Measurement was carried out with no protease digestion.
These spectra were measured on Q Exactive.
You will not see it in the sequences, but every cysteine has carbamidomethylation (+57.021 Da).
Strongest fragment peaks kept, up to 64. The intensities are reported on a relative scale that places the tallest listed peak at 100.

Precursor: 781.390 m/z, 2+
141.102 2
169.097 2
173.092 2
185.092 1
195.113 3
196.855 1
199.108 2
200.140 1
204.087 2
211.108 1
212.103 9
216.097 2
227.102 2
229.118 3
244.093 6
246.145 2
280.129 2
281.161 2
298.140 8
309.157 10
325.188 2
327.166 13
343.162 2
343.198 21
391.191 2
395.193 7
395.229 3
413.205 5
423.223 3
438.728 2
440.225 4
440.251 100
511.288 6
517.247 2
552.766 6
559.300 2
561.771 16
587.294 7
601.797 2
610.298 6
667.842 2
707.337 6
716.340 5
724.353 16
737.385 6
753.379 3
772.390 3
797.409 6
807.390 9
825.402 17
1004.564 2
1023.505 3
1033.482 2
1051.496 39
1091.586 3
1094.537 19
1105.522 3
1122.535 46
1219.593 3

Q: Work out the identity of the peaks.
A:
y4: 440.251
b10: 1122.535
b9: 1051.496
y3: 343.198
a10: 1094.537
b7: 825.402
b10++: 561.771
b6: 724.353
int. PPN: 309.157
b7-H2O: 807.390
int. PN: 212.103
int. PEA: 298.140
b5: 587.294
int. PEAP: 395.193
b11++: 610.298
b10-H2O++: 552.766
y5: 511.288
a7: 797.409
y7: 737.385
b7++: 413.205
b4: 440.225
a9: 1023.505
y4-NH3: 423.223
int. PP: 195.113
y2-NH3: 229.118
precursor-H2O++: 772.390
b11: 1219.593
int. AP-CO: 141.102
y2: 246.145
b9-H2O: 1033.482
int. PEA-H2O: 280.129
int. TP: 199.108
int. AP: 169.097
a5: 559.300
b9-H2O++: 517.247
y3-H2O: 325.188
int. AT: 173.092
int. PE: 227.102

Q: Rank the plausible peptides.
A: [Gln->pyro-Glu]-QRATFHTPEAPPNL (prob. 0.99)